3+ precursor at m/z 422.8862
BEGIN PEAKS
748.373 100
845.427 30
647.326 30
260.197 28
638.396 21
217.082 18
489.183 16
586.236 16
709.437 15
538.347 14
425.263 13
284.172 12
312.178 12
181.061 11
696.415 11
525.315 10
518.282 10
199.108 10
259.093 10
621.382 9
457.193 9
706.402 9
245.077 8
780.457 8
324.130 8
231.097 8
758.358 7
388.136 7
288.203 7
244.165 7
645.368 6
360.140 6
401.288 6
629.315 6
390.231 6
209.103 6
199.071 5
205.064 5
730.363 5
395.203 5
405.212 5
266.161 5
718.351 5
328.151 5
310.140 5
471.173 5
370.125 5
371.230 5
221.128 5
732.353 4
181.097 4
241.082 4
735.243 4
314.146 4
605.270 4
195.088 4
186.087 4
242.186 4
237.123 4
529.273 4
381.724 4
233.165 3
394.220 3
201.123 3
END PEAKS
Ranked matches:
1. DEANQALLQHK 99%
Theoretical neutral mass: 1265.6364 Da
Mass error: +0.3 ppm
Bonds covered: 5 of 10
Observed mass: 1265.637 Da
Order not fixed by the main ion series: D1-E2, A3-Q5, L8-Q9, H10-K11
Peak identities:
y5: 638.40
a2: 217.08
y6: 709.44
y2: 284.17
y4: 525.32
b2: 245.08
y3-NH3: 395.20
y2-H2O: 266.16
y3-H2O: 394.22

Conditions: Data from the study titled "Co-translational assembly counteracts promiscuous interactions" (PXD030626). This sample is of Saccharomyces cerevisiae origin. Conditions of this sample: material: affinity pull-down eluate. Digestion protease: trypsin. MS/MS acquired on Orbitrap Fusion Lumos. The software merged each recognised isotope cluster into one peak at charge 1.